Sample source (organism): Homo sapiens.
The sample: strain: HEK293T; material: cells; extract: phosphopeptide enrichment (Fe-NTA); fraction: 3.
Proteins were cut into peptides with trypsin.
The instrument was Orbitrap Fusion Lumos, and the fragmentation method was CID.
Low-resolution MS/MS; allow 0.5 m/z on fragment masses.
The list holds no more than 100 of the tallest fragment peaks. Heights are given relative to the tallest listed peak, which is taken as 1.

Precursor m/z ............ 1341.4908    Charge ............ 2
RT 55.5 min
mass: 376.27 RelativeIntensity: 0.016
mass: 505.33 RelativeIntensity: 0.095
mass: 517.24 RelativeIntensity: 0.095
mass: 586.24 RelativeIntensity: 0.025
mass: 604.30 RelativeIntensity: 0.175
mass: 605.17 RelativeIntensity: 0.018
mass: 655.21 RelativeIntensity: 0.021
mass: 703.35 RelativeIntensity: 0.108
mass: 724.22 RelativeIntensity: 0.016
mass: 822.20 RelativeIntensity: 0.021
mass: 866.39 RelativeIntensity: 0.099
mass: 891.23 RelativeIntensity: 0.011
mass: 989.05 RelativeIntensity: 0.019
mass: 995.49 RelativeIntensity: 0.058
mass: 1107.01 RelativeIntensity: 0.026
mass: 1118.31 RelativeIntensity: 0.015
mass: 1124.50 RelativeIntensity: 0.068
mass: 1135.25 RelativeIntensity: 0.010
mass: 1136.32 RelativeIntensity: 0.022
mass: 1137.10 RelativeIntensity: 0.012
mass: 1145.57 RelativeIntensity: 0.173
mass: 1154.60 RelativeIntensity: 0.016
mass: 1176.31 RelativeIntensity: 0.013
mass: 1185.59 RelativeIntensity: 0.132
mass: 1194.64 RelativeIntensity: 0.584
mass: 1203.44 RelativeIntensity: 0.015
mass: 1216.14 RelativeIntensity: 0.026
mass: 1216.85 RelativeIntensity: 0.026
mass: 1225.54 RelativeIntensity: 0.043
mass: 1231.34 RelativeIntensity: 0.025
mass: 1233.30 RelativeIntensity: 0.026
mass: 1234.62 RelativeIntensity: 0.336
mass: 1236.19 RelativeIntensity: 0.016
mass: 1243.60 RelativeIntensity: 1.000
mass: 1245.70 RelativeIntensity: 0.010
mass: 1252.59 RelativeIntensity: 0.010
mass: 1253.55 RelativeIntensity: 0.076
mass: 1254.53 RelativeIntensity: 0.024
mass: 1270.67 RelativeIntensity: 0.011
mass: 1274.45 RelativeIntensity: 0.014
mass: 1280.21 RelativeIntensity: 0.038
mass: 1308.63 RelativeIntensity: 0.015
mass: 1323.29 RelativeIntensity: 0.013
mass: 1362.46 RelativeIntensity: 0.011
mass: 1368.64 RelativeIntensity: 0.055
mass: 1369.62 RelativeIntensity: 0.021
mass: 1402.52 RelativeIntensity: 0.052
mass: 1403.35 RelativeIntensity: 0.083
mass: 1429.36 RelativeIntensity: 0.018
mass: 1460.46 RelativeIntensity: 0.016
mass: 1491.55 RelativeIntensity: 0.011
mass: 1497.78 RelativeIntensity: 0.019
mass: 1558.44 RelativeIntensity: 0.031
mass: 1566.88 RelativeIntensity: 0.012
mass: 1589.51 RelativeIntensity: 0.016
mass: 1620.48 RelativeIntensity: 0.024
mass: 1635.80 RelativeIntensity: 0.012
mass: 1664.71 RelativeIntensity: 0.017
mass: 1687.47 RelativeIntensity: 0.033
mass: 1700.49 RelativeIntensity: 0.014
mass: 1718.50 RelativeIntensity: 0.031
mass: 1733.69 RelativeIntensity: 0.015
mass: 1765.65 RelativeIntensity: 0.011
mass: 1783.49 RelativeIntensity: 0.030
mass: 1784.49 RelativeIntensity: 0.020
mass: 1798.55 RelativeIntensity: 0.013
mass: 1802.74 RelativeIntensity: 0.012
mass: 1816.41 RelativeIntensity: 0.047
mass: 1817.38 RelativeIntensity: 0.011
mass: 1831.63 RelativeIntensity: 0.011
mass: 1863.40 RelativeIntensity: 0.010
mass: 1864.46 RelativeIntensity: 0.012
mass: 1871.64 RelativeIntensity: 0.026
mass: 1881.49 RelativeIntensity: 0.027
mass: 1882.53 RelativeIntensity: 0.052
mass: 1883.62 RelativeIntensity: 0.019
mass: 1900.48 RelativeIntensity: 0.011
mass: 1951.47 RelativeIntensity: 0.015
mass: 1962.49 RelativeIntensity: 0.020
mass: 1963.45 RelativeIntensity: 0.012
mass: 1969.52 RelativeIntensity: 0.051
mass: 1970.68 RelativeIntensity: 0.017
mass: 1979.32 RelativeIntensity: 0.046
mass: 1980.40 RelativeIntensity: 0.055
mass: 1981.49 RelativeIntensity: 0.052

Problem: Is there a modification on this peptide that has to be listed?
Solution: Yes. Modification(s): a TMT 6/10/11-plex tag on the N-terminus, phosphorylation on S4, phosphorylation on S5, phosphorylation on S6, phosphorylation on S7 and a TMT 6/10/11-plex tag on K17.

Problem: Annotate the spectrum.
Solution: 505.33 -> y(2), 604.30 -> y(3), 703.35 -> y(4), 866.39 -> y(5), 995.49 -> y(6), 1124.50 -> y(7), 1253.55 -> y(8), 1368.64 -> y(9), 517.24 -> b(3), 1558.44 -> b(10), 1687.47 -> b(11), 1816.41 -> b(12), 1979.32 -> b(13), 1733.69 -> y(12)-98, 586.24 -> b(4)-98, 1216.14 -> b(8)-98, 1718.50 -> b(12)-98, 1881.49 -> b(13)-98, 1962.49 -> b(13)-17, 605.17 -> y(3) M+1, 1254.53 -> y(8) M+1, 1369.62 -> y(9) M+1, 1817.38 -> b(12) M+1, 1963.45 -> b(13)-17 M+1, 1980.40 -> b(13) M+1

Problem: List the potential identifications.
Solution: (tmt)-TADS(ph)S(ph)S(ph)S(ph)EDEEEYVVEK(tmt)
Match confidence: fairly confident, 90%
Other candidates: (tmt)-T(ph)ADSS(ph)S(ph)S(ph)EDEEEYVVEK(tmt) (doubtful, 5%)

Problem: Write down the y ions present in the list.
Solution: y2, y3, y4, y5, y6, y7, y8 and y9.

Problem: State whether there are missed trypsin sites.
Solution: No missed cleavages.

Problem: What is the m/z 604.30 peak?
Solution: Ion: y(3). m/z: 604.30. Corresponds to the last 3 residues (VEK), charge 1+.